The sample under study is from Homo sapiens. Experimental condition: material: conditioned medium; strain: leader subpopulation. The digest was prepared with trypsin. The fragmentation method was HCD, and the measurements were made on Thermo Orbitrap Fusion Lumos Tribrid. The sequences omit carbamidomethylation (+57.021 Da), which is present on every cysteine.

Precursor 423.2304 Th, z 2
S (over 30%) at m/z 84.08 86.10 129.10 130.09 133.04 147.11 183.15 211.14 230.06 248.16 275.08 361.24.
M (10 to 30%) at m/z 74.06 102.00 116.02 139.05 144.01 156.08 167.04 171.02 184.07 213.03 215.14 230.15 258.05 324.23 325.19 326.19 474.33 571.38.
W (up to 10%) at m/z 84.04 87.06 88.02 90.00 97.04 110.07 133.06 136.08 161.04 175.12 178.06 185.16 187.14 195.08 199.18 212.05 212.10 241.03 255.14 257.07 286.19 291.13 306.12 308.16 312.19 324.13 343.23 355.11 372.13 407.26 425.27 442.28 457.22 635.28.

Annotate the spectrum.
147.11 → y1
248.16 → y2
361.24 → y3
474.33 → y4
571.38 → y5
286.19 → y5 2+
275.08 → b2
372.13 → b3
129.10 → y1-H2O
130.09 → y1-NH3
230.15 → y2-H2O
343.23 → y3-H2O
257.07 → b2-H2O
258.05 → b2-NH3
355.11 → b3-NH3
133.04 → a1
324.23 → int(PII)
325.19 → int(NPI)
425.27 → int(PIIT)
74.06 → imm T
84.08 → imm K-NH3
86.10 → imm L/I
87.06 → imm N

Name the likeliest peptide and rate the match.
1) CNPIITK (confident, 99%)

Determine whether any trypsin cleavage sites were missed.
Count: 0.

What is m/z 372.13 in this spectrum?
The peak at m/z 372.13 comes from b3, that is, the first 3 residues (CNP), charge 1+.

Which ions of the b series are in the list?
b2 and b3.